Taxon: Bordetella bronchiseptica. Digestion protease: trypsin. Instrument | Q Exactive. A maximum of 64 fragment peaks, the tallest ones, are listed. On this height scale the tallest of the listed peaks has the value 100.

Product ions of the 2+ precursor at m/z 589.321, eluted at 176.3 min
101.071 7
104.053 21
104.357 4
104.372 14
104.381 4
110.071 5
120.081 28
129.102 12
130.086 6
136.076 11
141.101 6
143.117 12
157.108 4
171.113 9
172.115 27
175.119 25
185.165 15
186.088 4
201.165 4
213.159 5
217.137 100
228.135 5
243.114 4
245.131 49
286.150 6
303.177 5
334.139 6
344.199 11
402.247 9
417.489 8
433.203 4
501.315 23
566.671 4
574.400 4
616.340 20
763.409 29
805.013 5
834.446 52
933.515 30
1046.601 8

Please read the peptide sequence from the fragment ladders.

Precursor neutral mass is 1176.627 Da (m/z 589.321, charge state 2+).

y ions: C-terminus first, starting mass water plus a proton (19.018):
y1 175.119: +156.101 = R
y2 303.177: +128.058 = Q
y3 402.247: +99.070 = V
y4 501.315: +99.068 = V
y5 616.340: +115.025 = D
y6 763.409: +147.069 = F
y7 834.446: +71.037 = A
y8 933.515: +99.069 = V
y9 1046.601: +113.086 = L/I
Remaining mass between the last y ion and MH+: 131.03 = M

b ions read from the N-terminal end; the starting point is a proton (1.007):
b2 245.131: +244.124 = maybe F + P, or L/I + M; order not shown
b3 344.199: +99.068 = V

The peptide that matches is MLVAFDVVQR, with a calculated mass of 1176.633 Da. The ladders do not distinguish L from I.

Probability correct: 99%
Assigned peaks: 175.119: y1 | 303.177: y2 | 402.247: y3 | 501.315: y4 | 616.340: y5 | 763.409: y6 | 834.446: y7 | 933.515: y8 | 1046.601: y9 | 245.131: b2 | 344.199: b3 | 157.108: y1-H2O | 286.150: y2-NH3 | 217.137: a2 | 143.117: int(VA-CO) | 171.113: int(VA) | 185.165: int(LV-CO) | 213.159: int(LV) | 228.135: int(VQ) | 334.139: int(AFD) | 101.071: Q immonium | 104.053: M immonium | 120.081: F immonium